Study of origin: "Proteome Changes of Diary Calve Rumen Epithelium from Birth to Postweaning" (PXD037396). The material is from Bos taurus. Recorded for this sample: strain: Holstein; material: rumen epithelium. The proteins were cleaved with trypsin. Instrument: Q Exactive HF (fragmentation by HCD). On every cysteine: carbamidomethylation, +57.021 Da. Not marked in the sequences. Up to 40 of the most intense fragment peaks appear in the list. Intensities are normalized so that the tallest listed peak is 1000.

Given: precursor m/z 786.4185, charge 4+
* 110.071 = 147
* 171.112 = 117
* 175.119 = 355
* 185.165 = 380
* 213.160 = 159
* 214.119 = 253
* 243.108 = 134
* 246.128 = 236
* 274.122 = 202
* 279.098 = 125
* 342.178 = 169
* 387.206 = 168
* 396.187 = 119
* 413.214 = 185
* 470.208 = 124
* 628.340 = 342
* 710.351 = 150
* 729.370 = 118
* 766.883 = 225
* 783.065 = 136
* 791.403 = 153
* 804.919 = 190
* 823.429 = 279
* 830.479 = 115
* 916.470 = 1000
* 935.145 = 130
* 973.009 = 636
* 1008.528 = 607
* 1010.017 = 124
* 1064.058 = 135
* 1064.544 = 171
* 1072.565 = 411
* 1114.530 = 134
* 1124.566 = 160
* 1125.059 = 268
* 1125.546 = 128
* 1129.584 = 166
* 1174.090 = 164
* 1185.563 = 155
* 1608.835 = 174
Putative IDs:
1) VIQPTSGIVGNLSMHPELSNTHNVIVTER [60%]
Neutral mass: 3141.645 Da
Assigned peaks: a2 185.165; y1 175.119; y20^2+i 1125.059; y14^2 804.919; y14 1608.835; y21^2 1174.090; y20^2 1124.566; b2 213.160; immonium H 110.071; y21^3 783.065; y7 830.479